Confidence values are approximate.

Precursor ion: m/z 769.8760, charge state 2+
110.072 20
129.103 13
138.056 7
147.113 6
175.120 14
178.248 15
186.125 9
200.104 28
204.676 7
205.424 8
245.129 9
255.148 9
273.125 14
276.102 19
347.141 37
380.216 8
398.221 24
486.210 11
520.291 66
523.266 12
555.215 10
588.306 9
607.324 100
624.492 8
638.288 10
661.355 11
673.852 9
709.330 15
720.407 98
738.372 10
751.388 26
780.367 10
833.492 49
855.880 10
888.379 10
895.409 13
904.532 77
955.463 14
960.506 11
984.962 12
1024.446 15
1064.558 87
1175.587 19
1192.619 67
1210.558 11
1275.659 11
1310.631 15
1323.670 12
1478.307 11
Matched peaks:
175.120,y1
520.291,y4
607.324,y5
720.407,y6
833.492,y7
904.532,y8
1064.558,y9
1192.619,y10
200.104,b3
347.141,b4
1175.587,y10-NH3
588.306,y10-NH3^2
1275.659,y11-CH4SO
276.102,internal-M[Oxidation]Q
Possible identities:
  GAAM[Oxidation]QC[Carbamidomethyl]AILSPTFR (0.99)
Modified residues: oxidation on M4 and carbamidomethylation on C6; Theoretical neutral mass: 1537.7381 Da; Error: -0.4 ppm; Bonds covered: 9 of 13; Protein's organism: Caenorhabditis elegans; Order taken from the database: G1-A3, P11-F13

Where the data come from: The sample analysed here came from Caenorhabditis elegans. Recorded for this sample: material: whole body; genotype: wild type; treatment: Pseudomonas lurida MYb11; time: 12 h post L4 (young adult); medium: peptone-free medium plates. enzyme=trypsin. Setup: Orbitrap Fusion Lumos, HCD.